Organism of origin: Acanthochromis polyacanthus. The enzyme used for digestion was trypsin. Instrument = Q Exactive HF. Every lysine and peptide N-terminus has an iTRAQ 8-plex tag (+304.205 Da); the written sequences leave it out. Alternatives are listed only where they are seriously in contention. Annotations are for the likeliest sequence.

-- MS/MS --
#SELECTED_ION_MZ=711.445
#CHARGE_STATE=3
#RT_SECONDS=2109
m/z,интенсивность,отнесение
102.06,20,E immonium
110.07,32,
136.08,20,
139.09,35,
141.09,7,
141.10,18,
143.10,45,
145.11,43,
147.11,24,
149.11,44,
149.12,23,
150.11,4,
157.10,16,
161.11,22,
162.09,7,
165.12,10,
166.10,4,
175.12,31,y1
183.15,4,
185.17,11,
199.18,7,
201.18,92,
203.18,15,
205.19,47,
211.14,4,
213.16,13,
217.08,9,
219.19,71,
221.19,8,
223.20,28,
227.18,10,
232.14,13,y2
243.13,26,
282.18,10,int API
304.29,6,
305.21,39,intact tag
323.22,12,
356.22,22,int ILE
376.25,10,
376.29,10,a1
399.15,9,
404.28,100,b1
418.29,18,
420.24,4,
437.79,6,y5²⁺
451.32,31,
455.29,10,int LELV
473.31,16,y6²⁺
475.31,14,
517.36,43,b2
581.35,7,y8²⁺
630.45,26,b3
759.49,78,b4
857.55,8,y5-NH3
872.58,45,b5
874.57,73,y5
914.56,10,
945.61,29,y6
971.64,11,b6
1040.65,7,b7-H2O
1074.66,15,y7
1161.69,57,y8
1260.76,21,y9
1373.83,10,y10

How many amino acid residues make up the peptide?
The peptide is 14 residues long.

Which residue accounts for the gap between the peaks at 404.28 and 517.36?
A difference of 113.08 is observed; it matches leucine or isoleucine (L/I), residue mass 113.08.

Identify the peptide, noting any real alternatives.
  VILELVSEAPIKGR (confident, 99%)

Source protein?
Heterogeneous nuclear ribonucleoprotein K (A0A3Q1ENS1), residues 185 to 198.

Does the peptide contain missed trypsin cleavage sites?
1: after K12.

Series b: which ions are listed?
b1, b2, b3, b4, b5 and b6.